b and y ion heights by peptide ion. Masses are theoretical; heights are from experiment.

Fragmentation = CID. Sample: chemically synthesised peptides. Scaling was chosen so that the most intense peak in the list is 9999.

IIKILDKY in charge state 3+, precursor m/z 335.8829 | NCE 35
182.081=200 (y1)
227.175=400 (b2)
269.647=200 (y4++)
291.223=100 (b5++)
310.176=200 (y2)
390.237=4399 (y6++)
425.203=400 (y3)
446.779=9999 (y7++)
468.354=100 (b4)
538.287=300 (y4)
651.371=400 (y5)

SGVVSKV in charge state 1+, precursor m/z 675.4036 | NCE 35
244.129=6201 (b3)
246.181=3300 (y2)
333.213=9101 (y3)
343.198=5698 (b4)
430.230=9999 (b5)
432.282=4899 (y4)
531.350=800 (y5)
558.325=6201 (b6)
588.372=300 (y6)

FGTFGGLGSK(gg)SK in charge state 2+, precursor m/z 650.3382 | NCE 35
205.097=500 (b2)
234.145=700 (y2)
306.145=1700 (b3)
424.235=400 (y8++)
453.213=400 (b4)
476.283=1400 (y3)
497.769=1800 (y9++)
510.235=600 (b5)
533.769=200 (b10++)
548.293=3100 (y10++)
563.315=2500 (y4)
567.256=500 (b6)
576.804=1800 (y11++)
577.285=100 (b11++)
620.336=9999 (y5)
680.340=1000 (b7)
733.420=1999 (y6)
737.362=200 (b8)
790.442=5000 (y7)
824.394=200 (b9)
847.463=8998 (y8)
994.532=3000 (y9)
1066.532=1300 (b10)
1095.579=300 (y10)
1152.601=100 (y11)
1153.564=1000 (b11)

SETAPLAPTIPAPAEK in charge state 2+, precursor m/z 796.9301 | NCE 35
318.130=100 (b3)
389.167=500 (b4)
444.245=800 (y4)
497.782=200 (y10++)
599.304=700 (b6)
602.850=3501 (y12++)
612.335=4499 (y6)
638.369=800 (y13++)
670.341=4099 (b7)
688.893=600 (y14++)
725.419=300 (y7)
868.441=100 (b9)
923.520=9999 (y9)
981.525=2199 (b10)
994.557=1500 (y10)
1107.641=200 (y11)
1149.615=500 (b12)
1204.694=3899 (y12)
1446.747=200 (b15)

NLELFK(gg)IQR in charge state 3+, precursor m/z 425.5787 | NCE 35
175.119=900 (y1)
208.634=200 (y3++)
228.134=2700 (b2)
303.178=2800 (y2)
329.703=2500 (y4++)
357.177=800 (b3)
403.238=2800 (y5++)
416.262=4299 (y3)
459.780=3000 (y6++)
470.261=600 (b4)
486.779=300 (b7++)
524.301=9999 (y7++)
550.809=200 (b8++)
580.843=1899 (y8++)
617.329=900 (b5)
658.399=300 (y4)
805.468=200 (y5)
859.467=100 (b6)

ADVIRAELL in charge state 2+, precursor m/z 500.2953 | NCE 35
187.071=500 (b2)
245.186=3200 (y2)
286.140=1200 (b3)
374.229=200 (y3)
378.206=500 (b7++)
399.224=900 (b4)
407.263=1899 (y7++)
434.748=9999 (b8++)
445.266=700 (y4)
464.777=100 (y8++)
555.325=1300 (b5)
601.367=1999 (y5)
626.362=600 (b6)
714.451=2600 (y6)
755.405=6000 (b7)
813.519=1300 (y7)
868.489=7299 (b8)

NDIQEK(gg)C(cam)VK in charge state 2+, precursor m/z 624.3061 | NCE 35
230.077=1100 (b2)
246.181=600 (y2)
324.679=400 (y4++)
343.161=3000 (b3)
389.200=500 (y5++)
406.212=2700 (y3)
421.704=400 (b6++)
453.229=1500 (y6++)
471.220=800 (b4)
501.719=1000 (b7++)
509.771=3798 (y7++)
551.253=700 (b8++)
567.285=9999 (y8++)
600.262=1300 (b5)
648.350=2800 (y4)
777.392=3798 (y5)
842.400=2300 (b6)
905.451=8197 (y6)
1002.431=700 (b7)
1018.535=1000 (y7)
1101.499=2700 (b8)
1133.562=100 (y8)

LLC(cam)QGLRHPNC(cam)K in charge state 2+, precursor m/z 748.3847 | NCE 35
227.175=100 (b2)
307.143=1300 (y2)
387.206=400 (b3)
421.186=900 (y3)
491.256=200 (y8++)
515.265=100 (b4)
518.239=6000 (y4)
538.295=200 (b9++)
555.285=400 (y9++)
572.286=500 (b5)
595.317=1700 (b10++)
635.301=3501 (y10++)
655.298=1500 (y5)
675.332=3100 (b11++)
685.370=2400 (b6)
691.843=1400 (y11++)
811.399=1800 (y6)
841.471=4499 (b7)
924.483=400 (y7)
978.530=9999 (b8)
981.505=1600 (y8)
1075.583=300 (b9)
1109.563=700 (y9)
1189.626=1300 (b10)
1269.594=400 (y10)

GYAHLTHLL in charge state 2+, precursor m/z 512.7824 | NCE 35
221.092=400 (b2)
245.186=800 (y2)
292.129=200 (b3)
367.221=1500 (y6++)
382.245=700 (y3)
390.693=2600 (b7++)
402.740=1999 (y7++)
429.188=700 (b4)
447.235=9999 (b8++)
483.293=1100 (y4)
484.272=500 (y8++)
542.272=1000 (b5)
596.377=900 (y5)
643.320=600 (b6)
733.436=800 (y6)
780.379=2199 (b7)
804.473=600 (y7)
893.463=100 (b8)

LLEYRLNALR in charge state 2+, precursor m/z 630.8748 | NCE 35
227.175=400 (b2)
288.203=200 (y2)
356.218=200 (b3)
359.240=200 (y3)
371.738=200 (y6++)
453.269=9999 (y7++)
473.283=700 (y4)
487.277=100 (b8++)
517.791=700 (y8++)
574.333=300 (y9++)
586.367=1600 (y5)
675.382=500 (b5)
788.466=200 (b6)
902.509=400 (b7)
973.547=900 (b8)
1086.631=2600 (b9)